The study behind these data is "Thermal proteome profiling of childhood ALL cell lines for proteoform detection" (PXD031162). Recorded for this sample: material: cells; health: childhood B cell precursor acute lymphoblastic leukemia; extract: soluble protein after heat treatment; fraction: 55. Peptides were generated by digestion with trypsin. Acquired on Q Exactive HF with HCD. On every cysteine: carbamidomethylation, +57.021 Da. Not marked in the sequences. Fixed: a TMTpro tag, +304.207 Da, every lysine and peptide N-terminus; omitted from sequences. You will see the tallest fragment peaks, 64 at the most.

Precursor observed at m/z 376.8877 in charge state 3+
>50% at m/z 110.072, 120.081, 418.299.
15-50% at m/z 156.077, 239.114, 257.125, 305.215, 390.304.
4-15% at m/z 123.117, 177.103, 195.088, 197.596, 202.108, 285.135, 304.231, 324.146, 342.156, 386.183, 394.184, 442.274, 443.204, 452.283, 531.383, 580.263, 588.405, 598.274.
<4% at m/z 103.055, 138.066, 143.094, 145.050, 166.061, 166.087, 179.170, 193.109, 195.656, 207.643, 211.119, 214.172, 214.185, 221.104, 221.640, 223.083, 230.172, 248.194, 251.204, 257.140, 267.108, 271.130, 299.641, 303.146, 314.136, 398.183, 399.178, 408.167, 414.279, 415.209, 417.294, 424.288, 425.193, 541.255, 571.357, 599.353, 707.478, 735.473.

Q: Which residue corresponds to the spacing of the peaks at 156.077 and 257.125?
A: Peak-to-peak difference 101.048; matches threonine (T), residue mass 101.048.

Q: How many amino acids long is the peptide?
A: 7 residues.

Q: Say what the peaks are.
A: 110.072 (imm(H)), 120.081 (imm(F)), 138.066 (y1-H2O), 156.077 (y1), 197.596 (y3++), 239.114 (y2-H2O), 257.125 (y2), 257.140 (internal FH-CO), 271.130 (y4++), 285.135 (internal FH), 299.641 (y5++), 305.215 (cleaved tag), 342.156 (internal GFH), 386.183 (internal FHT), 390.304 (a1), 394.184 (y3), 418.299 (b1), 443.204 (internal GFHT), 531.383 (b2), 541.255 (y4), 580.263 (y5-H2O), 588.405 (b3), 598.274 (y5), 707.478 (a4), 735.473 (b4)

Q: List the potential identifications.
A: LLGFHTH (0.99)

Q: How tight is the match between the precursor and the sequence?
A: Theoretical m/z = 376.8877, thus error = 0.0 ppm.

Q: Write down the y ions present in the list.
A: y1, y2, y3, y4 and y5.